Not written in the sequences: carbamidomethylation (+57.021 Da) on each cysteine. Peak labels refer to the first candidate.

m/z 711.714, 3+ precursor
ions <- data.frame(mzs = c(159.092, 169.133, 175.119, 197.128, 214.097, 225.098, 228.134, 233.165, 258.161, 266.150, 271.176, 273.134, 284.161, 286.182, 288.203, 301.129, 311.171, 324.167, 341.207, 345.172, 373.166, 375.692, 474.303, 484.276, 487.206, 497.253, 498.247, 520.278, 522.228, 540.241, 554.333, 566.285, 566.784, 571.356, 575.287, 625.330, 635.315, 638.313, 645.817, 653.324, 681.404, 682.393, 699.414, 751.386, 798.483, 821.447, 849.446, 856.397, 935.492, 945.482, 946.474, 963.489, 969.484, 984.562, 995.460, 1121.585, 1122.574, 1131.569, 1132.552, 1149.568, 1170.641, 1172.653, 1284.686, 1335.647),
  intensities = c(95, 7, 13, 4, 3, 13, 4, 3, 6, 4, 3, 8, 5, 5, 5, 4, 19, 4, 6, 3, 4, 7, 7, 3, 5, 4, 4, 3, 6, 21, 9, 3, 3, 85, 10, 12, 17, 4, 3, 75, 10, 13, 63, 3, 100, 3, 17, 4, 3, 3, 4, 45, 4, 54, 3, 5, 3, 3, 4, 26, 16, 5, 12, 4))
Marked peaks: 175.119 -> y1 +R, 288.203 -> y2 +I, 474.303 -> y4 +SV, 571.356 -> y5 +P, 286.182 -> y5^2+, 699.414 -> y6 +Q, 798.483 -> y7 +V, 984.562 -> y8 +W, 1170.641 -> y9 +W, 1284.686 -> y10 +N, 225.098 -> b2 +HS, 324.167 -> b3 +V, 540.241 -> b5 +SE, 653.324 -> b6 +L, 375.692 -> b7^2+ +P, 849.446 -> b8 +V, 963.489 -> b9 +N, 1149.568 -> b10 +W, 575.287 -> b10^2+, 1335.647 -> b11 +W, 271.176 -> y2-NH3, 554.333 -> y5-NH3, 681.404 -> y6-H2O, 682.393 -> y6-NH3, 341.207 -> y6-H2O^2+, 484.276 -> y8-NH3^2+, 522.228 -> b5-H2O, 635.315 -> b6-H2O, 945.482 -> b9-H2O, 566.285 -> b10-H2O^2+, 625.330 -> a6, 821.447 -> a8, 935.492 -> a9, 169.133 -> int(PV-CO), 197.128 -> int(PV), 228.134 -> int(VQ), 266.150 -> int(PSV-H2O), 273.134 -> int(NW-CO), 284.161 -> int(PSV), 301.129 -> int(NW), 311.171 -> int(PVN), 345.172 -> int(WW-CO), 373.166 -> int(WW), 487.206 -> int(NWW), 497.253 -> int(PVNW), 159.092 -> immonium W, 566.784 -> b10-H2O^2+ 13C
Best candidate: HSVSELPVNWWVQPSVIR
Est. probability: 0.99
Modifications: none; Formula: C99H149N27O26; Calculated mass: 2132.1167 Da; Explained intensity: 93%; Bonds covered: 14 of 17; Protein match: Antigen 43 (flu, P39180); Observed mass: 2132.120 Da

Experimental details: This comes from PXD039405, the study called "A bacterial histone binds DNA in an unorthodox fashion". Experimental condition: organism: Bdellovibrio bacteriovorus; material: cells; extract: whole cell extract; method: Q Exactive, HCD, 120 min gradient. Enzyme: trypsin. The fragments were produced by HCD.